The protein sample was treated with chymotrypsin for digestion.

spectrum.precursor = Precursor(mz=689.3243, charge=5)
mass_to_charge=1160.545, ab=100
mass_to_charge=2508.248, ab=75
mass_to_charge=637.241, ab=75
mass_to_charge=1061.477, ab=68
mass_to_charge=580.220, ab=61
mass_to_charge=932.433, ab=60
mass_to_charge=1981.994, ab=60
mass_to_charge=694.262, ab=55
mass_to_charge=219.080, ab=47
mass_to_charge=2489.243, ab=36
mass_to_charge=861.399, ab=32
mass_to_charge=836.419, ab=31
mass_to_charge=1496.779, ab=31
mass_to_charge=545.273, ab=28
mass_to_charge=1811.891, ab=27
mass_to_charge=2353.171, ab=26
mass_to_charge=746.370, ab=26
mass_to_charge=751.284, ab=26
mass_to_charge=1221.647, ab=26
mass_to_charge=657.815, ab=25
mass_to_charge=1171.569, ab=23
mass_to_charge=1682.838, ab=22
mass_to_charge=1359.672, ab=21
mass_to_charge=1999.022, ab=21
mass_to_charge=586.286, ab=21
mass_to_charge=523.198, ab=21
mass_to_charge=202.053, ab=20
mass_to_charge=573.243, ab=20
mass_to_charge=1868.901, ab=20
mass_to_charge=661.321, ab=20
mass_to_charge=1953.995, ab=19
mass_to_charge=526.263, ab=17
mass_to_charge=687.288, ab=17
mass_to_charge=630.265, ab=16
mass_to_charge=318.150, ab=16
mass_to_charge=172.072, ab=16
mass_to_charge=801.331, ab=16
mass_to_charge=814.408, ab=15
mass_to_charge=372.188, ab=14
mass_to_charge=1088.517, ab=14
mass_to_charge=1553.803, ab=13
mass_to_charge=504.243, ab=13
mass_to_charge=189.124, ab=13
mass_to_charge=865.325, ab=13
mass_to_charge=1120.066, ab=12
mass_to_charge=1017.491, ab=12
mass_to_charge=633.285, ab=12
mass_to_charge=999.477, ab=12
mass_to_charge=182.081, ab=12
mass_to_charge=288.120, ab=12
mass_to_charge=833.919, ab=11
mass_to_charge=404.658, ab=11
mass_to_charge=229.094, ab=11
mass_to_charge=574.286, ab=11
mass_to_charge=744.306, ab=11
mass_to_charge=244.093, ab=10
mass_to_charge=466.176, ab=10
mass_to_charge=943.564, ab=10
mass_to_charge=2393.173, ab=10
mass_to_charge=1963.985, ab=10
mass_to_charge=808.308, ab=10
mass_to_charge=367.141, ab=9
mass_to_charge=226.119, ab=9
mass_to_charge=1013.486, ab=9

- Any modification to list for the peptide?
  Yes. Mods: oxidation on M32.

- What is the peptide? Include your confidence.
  {"SDDKKKKIYDQFGEEGLKEGGPGAGGGGGGGM[Oxidation]HY": "99%"}

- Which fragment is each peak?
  {"y6": 637.241, "y5": 580.220, "b17": 1981.994, "y7": 694.262, "b23-H2O": 2489.243, "b23+++": 836.419, "b12": 1496.779, "b15": 1811.891, "b21": 2353.171, "y8": 751.284, "b10": 1221.647, "b14": 1682.838, "y4": 523.198, "y6-CH4SO": 573.243, "b16": 1868.901, "a17": 1953.995, "y8-CH4SO": 687.288, "y7-CH4SO": 630.265, "int GGG": 172.072, "y10-CH4SO": 801.331, "int KEGG": 372.188, "b13": 1553.803, "y10": 865.325, "b19++": 1120.066, "y1": 182.081, "y9++": 404.658, "int GGGG": 229.094, "b5": 574.286, "y9-CH4SO": 744.306, "int DQ": 244.093, "y3": 466.176, "b8": 943.564, "b17-H2O": 1963.985, "y9": 808.308, "int PGA": 226.119}